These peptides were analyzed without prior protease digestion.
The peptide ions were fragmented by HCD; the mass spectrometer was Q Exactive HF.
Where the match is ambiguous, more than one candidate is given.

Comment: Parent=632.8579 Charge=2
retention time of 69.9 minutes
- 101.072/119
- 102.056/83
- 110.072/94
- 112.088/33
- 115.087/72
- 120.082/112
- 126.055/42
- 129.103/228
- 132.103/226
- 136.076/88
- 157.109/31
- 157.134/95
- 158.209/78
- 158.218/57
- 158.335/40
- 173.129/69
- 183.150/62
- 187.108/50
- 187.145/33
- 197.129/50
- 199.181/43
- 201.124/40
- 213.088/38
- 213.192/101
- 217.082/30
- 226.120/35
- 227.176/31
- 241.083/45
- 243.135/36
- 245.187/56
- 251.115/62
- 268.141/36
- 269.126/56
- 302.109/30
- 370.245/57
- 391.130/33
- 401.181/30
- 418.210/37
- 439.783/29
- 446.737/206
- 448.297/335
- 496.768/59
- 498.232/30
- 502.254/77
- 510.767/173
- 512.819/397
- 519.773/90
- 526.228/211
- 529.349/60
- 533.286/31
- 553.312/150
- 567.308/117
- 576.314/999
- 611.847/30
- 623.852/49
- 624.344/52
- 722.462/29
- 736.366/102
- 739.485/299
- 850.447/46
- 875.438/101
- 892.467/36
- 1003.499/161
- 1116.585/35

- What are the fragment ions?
  - 132.103: y1+ +L
- 245.187: y2+ +I
- 529.349: y4+ +RQ
- 739.485: y6+ +PI
- 370.245: y6++
- 448.297: y7++ +R
- 512.819: y8++ +E
- 241.083: b2+ +[-17.0265]-QE
- 526.228: b4+ +ER
- 736.366: b6+ +PI
- 892.467: b7+ +R
- 446.737: b7++
- 510.767: b8++ +Q
- 567.308: b9++ +I
- 227.176: y2-H2O+
- 722.462: y6-NH3+
- 439.783: y7-NH3++
- 875.438: b7-NH3+
- 1003.499: b8-NH3+
- 502.254: b8-NH3++
- 1116.585: b9-NH3+
- 213.088: a2+
- 498.232: a4+
- 623.852: precursor-H2O++
- 624.344: precursor-NH3++
- 101.072: imm(Q)
- 102.056: imm(E)
- 112.088: imm(R-NH3)

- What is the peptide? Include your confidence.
  [-17.0265]-QEERPIRQIL
Confidence in the match: 99%
Runners-up: none

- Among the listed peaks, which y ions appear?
  y1, y2, y4, y6, y7 and y8.

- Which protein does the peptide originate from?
  Eukaryotic translation initiation factor 3 subunit K (EIF3K, Q9UBQ5), residues 94 to 103.

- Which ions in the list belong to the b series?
  b2, b4, b6, b7, b8 and b9.

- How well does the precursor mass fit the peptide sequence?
  The m/z calculates to 632.8540, so the error is +6.1 ppm.